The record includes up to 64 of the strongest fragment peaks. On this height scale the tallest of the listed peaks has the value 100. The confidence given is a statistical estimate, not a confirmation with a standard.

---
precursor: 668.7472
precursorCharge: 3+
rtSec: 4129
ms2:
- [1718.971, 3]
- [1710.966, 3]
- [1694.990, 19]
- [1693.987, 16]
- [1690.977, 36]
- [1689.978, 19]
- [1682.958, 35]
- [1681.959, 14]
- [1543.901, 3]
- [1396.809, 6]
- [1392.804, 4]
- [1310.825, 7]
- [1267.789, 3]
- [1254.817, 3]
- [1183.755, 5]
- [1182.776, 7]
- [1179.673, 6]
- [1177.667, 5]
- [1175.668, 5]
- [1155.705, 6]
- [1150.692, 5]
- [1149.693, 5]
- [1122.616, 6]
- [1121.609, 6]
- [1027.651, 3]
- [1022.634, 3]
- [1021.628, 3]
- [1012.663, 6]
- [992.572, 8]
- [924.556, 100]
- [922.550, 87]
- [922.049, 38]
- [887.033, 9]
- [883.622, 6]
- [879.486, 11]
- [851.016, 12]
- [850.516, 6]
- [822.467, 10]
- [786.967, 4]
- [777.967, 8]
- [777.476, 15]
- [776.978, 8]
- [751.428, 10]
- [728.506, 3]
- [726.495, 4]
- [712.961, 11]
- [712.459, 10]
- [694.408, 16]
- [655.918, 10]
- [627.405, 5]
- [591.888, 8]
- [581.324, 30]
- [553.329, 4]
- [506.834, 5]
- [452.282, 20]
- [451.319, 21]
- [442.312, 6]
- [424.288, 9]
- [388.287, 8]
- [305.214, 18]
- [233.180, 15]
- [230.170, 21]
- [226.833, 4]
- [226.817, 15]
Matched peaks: 451.319 (y1) | 883.622 (y2) | 442.312 (y2++) | 1012.663 (y3) | 506.834 (y3++) | 1182.776 (y5) | 591.888 (y5++) | 627.405 (y6++) | 1310.825 (y7) | 655.918 (y7++) | 712.459 (y8++) | 776.978 (y9++) | 452.282 (b1) | 581.324 (b2) | 694.408 (b3) | 751.428 (b4) | 822.467 (b5) | 879.486 (b6) | 992.572 (b7) | 1121.609 (b8) | 424.288 (a1) | 553.329 (a2) | 305.214 (whole tag) | 712.961 (y8++ iso1) | 1122.616 (b8 iso1)
Sequence: (tmtpro)-FELGAGIEK(tmtpro)K(tmtpro)
ID confidence: secure, 99%
Modified residues: a TMTpro tag on the N-terminus, a TMTpro tag on K9 and a TMTpro tag on K10 | Formula: C74[13C]21H157N15[15N]6O24 | Calculated monoisotopic mass: 2003.2237 Da | Intensity explained: 31% | Bonds covered: 9 of 9 | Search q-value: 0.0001 | Protein: Elongation factor Ts (tsf, P61331) | Position in protein: 284-293 | Residues the ladder does not order: none

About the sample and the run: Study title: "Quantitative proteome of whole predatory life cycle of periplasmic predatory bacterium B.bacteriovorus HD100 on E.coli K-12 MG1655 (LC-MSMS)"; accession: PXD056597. The sample was taken from Bdellovibrio bacteriovorus HD100. The sample: strain: HD100 and K-12 MG1655; material: cell pellet; genotype: wild type; medium: Ca/HEPES buffer. Peptides were generated by digestion with trypsin. Which instrument? Orbitrap Fusion Lumos.